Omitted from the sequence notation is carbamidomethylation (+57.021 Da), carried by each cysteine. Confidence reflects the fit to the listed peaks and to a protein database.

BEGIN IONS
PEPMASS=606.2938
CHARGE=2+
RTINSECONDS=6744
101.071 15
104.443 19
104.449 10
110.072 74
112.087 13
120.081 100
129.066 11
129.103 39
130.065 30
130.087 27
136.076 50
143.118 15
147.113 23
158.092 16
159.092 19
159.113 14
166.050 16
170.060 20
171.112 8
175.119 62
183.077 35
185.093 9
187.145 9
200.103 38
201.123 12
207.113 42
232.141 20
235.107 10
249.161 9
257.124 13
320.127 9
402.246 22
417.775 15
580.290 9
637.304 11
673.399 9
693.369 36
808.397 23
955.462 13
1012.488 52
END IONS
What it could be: {"AQGFDYQGIGR": "secure"}
Chemical formula: C53H78N16O17
Mass error: -0.0 ppm
Intensity explained: 55%
Protein: UDP-glucose 6-dehydrogenase (L490_4637, A0ABR4RM55)
Measured neutral mass: 1210.573 Da
Order taken from the database: A1-Q2, Y6-Q7, G8-I9
Fragment ions:
101.071  imm Q
112.087  imm R-NH3
120.081  imm F
136.076  imm Y
143.118  int. GI-CO
158.092  y1-NH3
171.112  int. GI
175.119  y1
183.077  b2-NH3
200.103  b2
232.141  y2
257.124  b3
320.127  int. GFD
402.246  y4
693.369  y6
808.397  y7
955.462  y8
1012.488  y9

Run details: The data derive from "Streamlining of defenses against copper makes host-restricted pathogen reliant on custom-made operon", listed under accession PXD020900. Sample from Bordetella bronchiseptica. Recorded for this sample: material: cells; medium: Stainer-Scholte medium. Enzymatic digestion was performed using trypsin. Analysis was carried out on Q Exactive.